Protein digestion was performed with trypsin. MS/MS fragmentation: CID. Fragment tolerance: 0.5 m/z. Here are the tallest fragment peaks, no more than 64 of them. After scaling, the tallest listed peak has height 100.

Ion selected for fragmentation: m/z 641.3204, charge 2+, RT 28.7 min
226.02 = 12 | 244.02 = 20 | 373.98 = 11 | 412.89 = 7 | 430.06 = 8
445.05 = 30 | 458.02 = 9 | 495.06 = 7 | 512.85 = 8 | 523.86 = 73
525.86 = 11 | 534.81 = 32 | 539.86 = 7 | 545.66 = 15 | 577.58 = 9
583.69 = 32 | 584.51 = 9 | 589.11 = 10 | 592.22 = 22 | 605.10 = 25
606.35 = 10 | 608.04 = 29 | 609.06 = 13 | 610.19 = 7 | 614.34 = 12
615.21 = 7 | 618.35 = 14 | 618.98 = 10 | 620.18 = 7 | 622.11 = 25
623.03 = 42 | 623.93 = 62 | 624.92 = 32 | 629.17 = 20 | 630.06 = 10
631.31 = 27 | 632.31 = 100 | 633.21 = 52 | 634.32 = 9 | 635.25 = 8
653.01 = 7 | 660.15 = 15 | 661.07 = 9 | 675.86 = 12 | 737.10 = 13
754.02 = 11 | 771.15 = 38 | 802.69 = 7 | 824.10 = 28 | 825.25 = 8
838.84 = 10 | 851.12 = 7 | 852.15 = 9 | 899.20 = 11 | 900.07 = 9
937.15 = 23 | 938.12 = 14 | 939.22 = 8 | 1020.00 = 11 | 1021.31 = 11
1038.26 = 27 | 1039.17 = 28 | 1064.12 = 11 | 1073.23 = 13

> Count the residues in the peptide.
The peptide has 11 residues.

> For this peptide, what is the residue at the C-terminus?
Lysine (K).

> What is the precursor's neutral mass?
1280.626 Da, found by subtracting 1.00728 from the m/z and multiplying the difference by 2.

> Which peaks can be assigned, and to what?
622.11 [y(5)], 737.10 [y(6)], 824.10 [y(7)], 412.89 [y(7)++], 937.15 [y(8)], 1038.26 [y(9)], 583.69 [y(10)++], 244.02 [b(2)], 458.02 [b(4)], 660.15 [b(6)], 1064.12 [b(9)], 605.10 [y(5)-NH3], 1021.31 [y(9)-NH3], 226.02 [b(2)-H2O], 771.15 [b(7)-NH3], 430.06 [a(4)], 632.31 [precursor-H2O++], 825.25 [y(7) iso1], 938.12 [y(8) iso1]

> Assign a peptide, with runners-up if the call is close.
DKTLSDQFEAK
Estimated probability: 99%

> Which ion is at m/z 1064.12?
The ion at m/z 1064.12 is b(9), corresponding to the first 9 residues (DKTLSDQFE), charge 1+.